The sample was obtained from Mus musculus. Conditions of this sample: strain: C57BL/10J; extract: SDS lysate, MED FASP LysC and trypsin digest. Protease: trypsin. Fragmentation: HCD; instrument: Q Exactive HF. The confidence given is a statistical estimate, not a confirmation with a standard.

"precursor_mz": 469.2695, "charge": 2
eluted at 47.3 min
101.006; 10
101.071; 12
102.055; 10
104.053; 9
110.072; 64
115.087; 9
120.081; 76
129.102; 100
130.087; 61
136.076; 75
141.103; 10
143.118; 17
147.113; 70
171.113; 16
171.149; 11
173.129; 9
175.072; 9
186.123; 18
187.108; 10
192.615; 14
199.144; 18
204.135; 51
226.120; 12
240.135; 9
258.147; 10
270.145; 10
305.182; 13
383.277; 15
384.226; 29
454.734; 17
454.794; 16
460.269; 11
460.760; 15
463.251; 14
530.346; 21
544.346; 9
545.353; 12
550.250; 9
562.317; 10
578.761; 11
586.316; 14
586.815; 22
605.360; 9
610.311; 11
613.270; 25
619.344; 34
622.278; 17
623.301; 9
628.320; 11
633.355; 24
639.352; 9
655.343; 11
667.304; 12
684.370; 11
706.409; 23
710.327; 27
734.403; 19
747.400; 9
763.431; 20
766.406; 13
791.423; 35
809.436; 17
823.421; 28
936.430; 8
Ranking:
- RLLFCTGK (tentative, 50%)
- RLIFCTGK (tentative, 50%)
I/L variants: identical fragment masses.
Annotation (top candidate): {"120.081": "imm. F", "129.102": "y1-H2O", "130.087": "y1-NH3", "147.113": "y1", "186.123": "y2-H2O", "187.108": "y2-NH3", "204.135": "y2", "305.182": "y3", "383.277": "b3", "460.760": "prec-NH3^2", "530.346": "b4", "605.360": "a5", "633.355": "b5", "706.409": "a6", "734.403": "b6", "763.431": "a7", "791.423": "b7"}